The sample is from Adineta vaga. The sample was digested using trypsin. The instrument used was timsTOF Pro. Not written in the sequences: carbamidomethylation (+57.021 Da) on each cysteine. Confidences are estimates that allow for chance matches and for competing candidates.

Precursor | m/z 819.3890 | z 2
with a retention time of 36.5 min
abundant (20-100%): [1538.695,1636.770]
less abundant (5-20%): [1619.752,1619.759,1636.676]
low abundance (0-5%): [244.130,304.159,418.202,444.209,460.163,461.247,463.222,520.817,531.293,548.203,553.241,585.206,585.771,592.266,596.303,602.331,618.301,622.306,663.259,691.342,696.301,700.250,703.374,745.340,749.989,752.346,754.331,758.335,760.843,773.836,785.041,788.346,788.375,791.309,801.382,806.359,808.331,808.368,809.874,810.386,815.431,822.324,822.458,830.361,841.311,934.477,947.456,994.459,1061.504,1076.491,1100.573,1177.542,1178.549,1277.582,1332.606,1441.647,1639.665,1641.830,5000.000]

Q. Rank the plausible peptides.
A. VPYTTEDETALNER
P(correct): 0.99

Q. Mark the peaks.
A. y2+ +ER at 304.159, y3+ +N at 418.202, y4+ +L at 531.293, y5+ +A at 602.331, y6+ +T at 703.374, y8+ +DE at 947.456, y9+ +E at 1076.491, y10+ +T at 1177.542, y12+ +YT at 1441.647, y13+ +P at 1538.695, b4+ at 461.247, b6+ +TE at 691.342, b7+ +D at 806.359, y13-H2O++ at 760.843, b7-H2O+ at 788.346, precursor-H2O++ at 810.386, PYTT internal at 463.222, PYTTE internal at 592.266

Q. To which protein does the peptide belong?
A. Calx-beta domain-containing protein (IZO911_LOCUS32372, A0A818LC12, Adineta steineri), residues 601 to 614; number of other genes with the same peptide: 2.

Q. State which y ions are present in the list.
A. y2, y3, y4, y5, y6, y8, y9, y10, y12 and y13.

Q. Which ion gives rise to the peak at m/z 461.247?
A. The ion observed at m/z 461.247 is b4+. It represents the first 4 residues (VPYT), charge 1+.

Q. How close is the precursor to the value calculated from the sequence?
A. Error in ppm: +3.3 (calculated m/z 819.3863).